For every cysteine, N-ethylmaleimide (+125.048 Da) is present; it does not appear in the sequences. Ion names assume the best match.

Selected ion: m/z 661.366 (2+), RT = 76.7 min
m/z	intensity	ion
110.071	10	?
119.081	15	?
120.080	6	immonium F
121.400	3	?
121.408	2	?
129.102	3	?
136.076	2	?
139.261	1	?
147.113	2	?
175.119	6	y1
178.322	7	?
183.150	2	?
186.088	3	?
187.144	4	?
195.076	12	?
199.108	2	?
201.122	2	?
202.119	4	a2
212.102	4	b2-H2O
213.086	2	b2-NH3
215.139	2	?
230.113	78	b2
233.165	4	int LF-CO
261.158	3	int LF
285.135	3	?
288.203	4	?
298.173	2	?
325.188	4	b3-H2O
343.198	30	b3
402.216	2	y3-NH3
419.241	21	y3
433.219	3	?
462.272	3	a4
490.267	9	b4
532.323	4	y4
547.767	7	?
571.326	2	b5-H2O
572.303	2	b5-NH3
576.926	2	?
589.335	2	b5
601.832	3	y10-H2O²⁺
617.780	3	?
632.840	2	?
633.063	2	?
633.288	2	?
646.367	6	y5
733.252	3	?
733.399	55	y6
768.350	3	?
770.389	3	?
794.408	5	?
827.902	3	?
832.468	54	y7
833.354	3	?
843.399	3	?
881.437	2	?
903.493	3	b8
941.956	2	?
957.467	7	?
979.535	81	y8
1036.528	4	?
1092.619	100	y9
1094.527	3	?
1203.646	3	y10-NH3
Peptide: TQLFVSNLPFR, probability 0.99
Modifications: none
Share of listed intensity explained: 78%
Bonds covered: 8 of 10
Observed mass: 1320.717 Da
Stretches of unproven order: T1-Q2, P9-F10

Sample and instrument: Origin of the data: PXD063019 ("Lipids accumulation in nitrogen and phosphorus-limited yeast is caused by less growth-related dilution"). Species listed for the study: Yarrowia lipolytica and Rhodotorula toruloides. Experimental condition: strain: IFO0880; material: cells; method: label-free data-dependent acquisition, Orbitrap Fusion Lumos. Protease: trypsin. Fragmented by HCD.